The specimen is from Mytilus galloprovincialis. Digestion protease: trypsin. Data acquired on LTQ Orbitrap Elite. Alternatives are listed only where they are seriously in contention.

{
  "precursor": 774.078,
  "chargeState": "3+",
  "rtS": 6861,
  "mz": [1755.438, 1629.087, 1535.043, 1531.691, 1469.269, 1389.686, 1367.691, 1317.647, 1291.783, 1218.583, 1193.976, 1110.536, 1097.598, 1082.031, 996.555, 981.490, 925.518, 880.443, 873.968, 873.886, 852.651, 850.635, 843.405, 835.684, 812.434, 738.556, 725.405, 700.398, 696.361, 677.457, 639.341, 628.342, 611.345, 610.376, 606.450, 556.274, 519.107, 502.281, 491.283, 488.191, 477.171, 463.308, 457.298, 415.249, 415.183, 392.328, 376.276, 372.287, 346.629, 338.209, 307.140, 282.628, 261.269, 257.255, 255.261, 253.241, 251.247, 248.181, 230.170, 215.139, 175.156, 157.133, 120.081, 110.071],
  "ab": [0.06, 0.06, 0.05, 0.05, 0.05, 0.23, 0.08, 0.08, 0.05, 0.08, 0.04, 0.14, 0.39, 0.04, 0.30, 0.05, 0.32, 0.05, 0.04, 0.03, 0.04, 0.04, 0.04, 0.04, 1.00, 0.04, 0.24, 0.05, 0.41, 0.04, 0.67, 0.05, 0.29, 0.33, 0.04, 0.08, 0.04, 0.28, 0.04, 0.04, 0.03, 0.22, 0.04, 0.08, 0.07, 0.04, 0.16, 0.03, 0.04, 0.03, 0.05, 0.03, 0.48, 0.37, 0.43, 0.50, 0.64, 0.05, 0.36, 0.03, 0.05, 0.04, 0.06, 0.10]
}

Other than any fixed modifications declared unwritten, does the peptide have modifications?
Yes. Reportable: a TMT 6/10/11-plex tag on the N-terminus and a TMT 6/10/11-plex tag on K18.

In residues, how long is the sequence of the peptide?
18 amino acid residues.

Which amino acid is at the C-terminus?
It is lysine (K).

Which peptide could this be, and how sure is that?
1. [TMT6plex]-GQSHGPSTEITAISDFSK[TMT6plex] [99%]

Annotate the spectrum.
110.071 is imm. H, 120.081 is imm. F, 215.139 is int(IT), 230.170 is cleaved tag, 376.276 is y1, 415.183 is int(PSTE), 415.249 is b2, 463.308 is y2, 502.281 is b3, 610.376 is y3, 611.345 is a4, 639.341 is b4, 696.361 is b5, 725.405 is y4, 812.434 is y5, 880.443 is b7, 925.518 is y6, 981.490 is b8, 996.555 is y7, 1097.598 is y8, 1110.536 is b9

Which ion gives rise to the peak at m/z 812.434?
m/z 812.434 = y5; the last 5 residues (SDFSK), charge 1+.

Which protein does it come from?
Dynein heavy chain, axonemal (MGAL_10B021049, A0A8B6GFB5), residues 97 to 114; number of other genes with the same peptide: 1.

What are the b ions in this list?
b2, b3, b4, b5, b7, b8 and b9.